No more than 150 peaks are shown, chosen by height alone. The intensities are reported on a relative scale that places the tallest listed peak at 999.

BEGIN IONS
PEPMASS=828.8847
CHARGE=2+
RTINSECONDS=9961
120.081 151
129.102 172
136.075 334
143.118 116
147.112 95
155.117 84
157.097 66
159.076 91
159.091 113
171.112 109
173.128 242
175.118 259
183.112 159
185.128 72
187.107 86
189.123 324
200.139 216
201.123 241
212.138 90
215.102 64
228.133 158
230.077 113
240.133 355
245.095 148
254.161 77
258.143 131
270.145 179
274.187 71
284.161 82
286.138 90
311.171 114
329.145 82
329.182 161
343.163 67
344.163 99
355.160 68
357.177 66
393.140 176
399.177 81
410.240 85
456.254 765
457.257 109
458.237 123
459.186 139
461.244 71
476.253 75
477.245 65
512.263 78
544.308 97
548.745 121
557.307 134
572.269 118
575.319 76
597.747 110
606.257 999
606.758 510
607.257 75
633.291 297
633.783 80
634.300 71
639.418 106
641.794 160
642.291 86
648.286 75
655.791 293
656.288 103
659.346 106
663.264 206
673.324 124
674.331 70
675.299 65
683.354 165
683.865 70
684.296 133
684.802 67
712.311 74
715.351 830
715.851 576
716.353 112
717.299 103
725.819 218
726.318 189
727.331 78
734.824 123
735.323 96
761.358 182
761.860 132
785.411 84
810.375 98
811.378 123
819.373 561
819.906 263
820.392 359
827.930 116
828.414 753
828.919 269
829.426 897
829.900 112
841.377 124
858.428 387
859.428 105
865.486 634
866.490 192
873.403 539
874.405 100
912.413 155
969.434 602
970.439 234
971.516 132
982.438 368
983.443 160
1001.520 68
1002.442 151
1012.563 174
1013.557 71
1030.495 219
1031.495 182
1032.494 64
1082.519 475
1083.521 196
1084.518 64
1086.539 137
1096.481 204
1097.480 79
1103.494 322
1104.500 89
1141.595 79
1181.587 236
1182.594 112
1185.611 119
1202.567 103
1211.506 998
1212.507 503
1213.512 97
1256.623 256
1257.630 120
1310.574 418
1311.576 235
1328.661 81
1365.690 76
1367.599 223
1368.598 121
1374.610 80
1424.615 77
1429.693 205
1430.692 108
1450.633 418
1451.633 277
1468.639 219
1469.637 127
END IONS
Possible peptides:
#1 RPESYWYNDVGTVA [99%]
Modifications: none; Calculated mass: 1655.7580 Da; Precursor error: -1.9 ppm; Explained intensity: 35%; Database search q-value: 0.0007; Order not shown by the fragments: R1-P2, E3-Y5, V13-A14
Ion assignments: 189.123 (y2); 254.161 (b2); 633.291 (b5); 819.373 (b6); 982.438 (b7); 1096.481 (b8); 548.745 (b8 2+); 1211.506 (b9); 606.257 (b9 2+); 1310.574 (b10); 655.791 (b10 2+); 1367.599 (b11); 684.296 (b11 2+); 1468.639 (b12); 734.824 (b12 2+); 171.112 (y2-H2O); 329.182 (y4-H2O); 597.747 (b9-NH3 2+); 675.299 (b11-H2O 2+); 1450.633 (b12-H2O); 725.819 (b12-H2O 2+); 240.133 (internal VGT-H2O); 258.143 (internal VGT); 329.145 (internal NDV); 393.140 (internal YND); 136.075 (immonium Y); 159.091 (immonium W); 606.758 (b9 2+ iso1); 607.257 (b9 2+ iso2); 634.300 (b5 iso1); 656.288 (b10 2+ iso1); 684.802 (b11 2+ iso1); 726.318 (b12-H2O 2+ iso1); 735.323 (b12 2+ iso1); 983.443 (b7 iso1); 1097.480 (b8 iso1); 1212.507 (b9 iso1); 1213.512 (b9 iso2); 1311.576 (b10 iso1); 1368.598 (b11 iso1); 1451.633 (b12-H2O iso1); 1469.637 (b12 iso1)

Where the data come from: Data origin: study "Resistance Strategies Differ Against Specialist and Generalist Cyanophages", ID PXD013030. Conditions of this sample: organism: Synechococcus; treatment: cyanophage infection. Digest: trypsin. Instrument: Q Exactive (fragmentation by HCD).